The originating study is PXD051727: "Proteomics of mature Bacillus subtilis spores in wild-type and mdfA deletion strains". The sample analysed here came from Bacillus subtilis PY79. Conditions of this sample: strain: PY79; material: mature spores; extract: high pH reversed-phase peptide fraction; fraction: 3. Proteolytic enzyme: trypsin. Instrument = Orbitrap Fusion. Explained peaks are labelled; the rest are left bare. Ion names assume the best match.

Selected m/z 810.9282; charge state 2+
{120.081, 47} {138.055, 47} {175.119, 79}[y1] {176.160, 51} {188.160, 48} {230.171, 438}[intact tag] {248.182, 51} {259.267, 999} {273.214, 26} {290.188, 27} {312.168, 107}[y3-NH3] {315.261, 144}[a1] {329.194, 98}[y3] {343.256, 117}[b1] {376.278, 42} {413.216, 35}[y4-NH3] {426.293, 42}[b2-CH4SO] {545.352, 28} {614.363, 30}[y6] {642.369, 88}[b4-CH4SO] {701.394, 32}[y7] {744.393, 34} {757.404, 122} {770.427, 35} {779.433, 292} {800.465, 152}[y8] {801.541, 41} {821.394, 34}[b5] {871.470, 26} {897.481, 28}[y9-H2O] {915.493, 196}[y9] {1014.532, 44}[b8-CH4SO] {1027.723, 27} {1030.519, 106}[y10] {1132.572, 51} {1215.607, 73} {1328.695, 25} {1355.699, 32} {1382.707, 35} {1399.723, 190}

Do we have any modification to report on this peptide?
Yes. Modification list: a TMT 6/10/11-plex tag on the N-terminus, oxidation on M2 and deamidation on N4.

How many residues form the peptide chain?
It has 13 residues.

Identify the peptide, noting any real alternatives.
  [TMT6plex]-LM[Oxidation]TN[Deamidated]DVSALTPGR - 0.99

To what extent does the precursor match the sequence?
Calculated m/z 810.9269 implies an error of +1.7 ppm.

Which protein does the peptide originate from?
Aminomethyltransferase (gcvT, P54378), residues 69 to 81.